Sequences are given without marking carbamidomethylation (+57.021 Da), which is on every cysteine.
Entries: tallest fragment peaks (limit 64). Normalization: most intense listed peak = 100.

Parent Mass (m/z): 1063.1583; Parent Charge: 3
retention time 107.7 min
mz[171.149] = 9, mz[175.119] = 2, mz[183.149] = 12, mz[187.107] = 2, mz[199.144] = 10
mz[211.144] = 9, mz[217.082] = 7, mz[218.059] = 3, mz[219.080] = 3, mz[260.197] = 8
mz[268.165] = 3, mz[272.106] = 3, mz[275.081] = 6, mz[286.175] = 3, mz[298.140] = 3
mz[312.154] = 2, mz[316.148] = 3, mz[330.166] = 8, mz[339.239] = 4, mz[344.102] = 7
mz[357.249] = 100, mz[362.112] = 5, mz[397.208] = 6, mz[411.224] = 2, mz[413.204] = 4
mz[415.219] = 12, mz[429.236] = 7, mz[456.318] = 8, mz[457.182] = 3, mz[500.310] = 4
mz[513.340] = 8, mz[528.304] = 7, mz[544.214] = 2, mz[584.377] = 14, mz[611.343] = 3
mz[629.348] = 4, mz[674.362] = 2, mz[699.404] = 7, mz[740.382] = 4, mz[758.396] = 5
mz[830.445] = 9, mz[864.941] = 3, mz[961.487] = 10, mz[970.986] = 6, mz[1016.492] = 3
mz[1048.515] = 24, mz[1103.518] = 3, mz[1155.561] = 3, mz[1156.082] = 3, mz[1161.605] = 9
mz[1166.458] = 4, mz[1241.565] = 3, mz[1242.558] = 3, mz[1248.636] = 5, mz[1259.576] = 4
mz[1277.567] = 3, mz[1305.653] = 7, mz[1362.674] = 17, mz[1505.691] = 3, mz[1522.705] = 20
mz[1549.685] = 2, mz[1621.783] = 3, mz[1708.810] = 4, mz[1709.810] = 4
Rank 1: VVSEITESNGSSSMASVCGGSLSMMDAGVPLK
P(correct): 0.99
Mods: only the fixed ones
Molecular formula: C129H219N35O50S4
Theoretical neutral mass: 3186.4553 Da
Backbone bonds with an ion: 24 of 31
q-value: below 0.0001
From protein: Polyribonucleotide nucleotidyltransferase (pnp, Q5LN23)
Location: 430-461
Fragment annotation: 260.197 [y2 +LK], 357.249 [y3 +P], 456.318 [y4 +V], 513.340 [y5 +G], 584.377 [y6 +A], 699.404 [y7 +D], 830.445 [y8 +M], 961.487 [y9 +M], 1048.515 [y10 +S], 1161.605 [y11 +L], 1248.636 [y12 +S], 1305.653 [y13 +G], 1362.674 [y14 +G], 1522.705 [y15 +C], 1621.783 [y16 +V], 1708.810 [y17 +S], 199.144 [b2 +VV], 286.175 [b3 +S], 415.219 [b4 +E], 528.304 [b5 +I], 629.348 [b6 +T], 758.396 [b7 +E], 1016.492 [b10 +SNG], 1103.518 [b11 +S], 339.239 [y3-H2O], 1505.691 [y15-NH3], 268.165 [b3-H2O], 397.208 [b4-H2O], 611.343 [b6-H2O], 740.382 [b7-H2O], 1259.576 [b13-H2O], 171.149 [a2], 500.310 [a5], 183.149 [int PL-CO], 187.107 [int VS], 211.144 [int PL], 217.082 [int SE], 218.059 [int CG], 219.080 [int SM], 275.081 [int CGG], 298.140 [int VSE-H2O], 312.154 [int SEI-H2O], 316.148 [int VSE], 330.166 [int SEI], 362.112 [int CGGS], 429.236 [int VSEI], 1709.810 [y17 M+1]

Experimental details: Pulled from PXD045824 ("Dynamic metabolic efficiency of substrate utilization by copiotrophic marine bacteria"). The study's record names Alteromonas macleodii and Ruegeria pomeroyi DSS-3. Experimental condition: strain: DSS-3; material: cells; medium: glucose + acetate. The peptides come from proteins digested with trypsin. Which instrument? Orbitrap Fusion.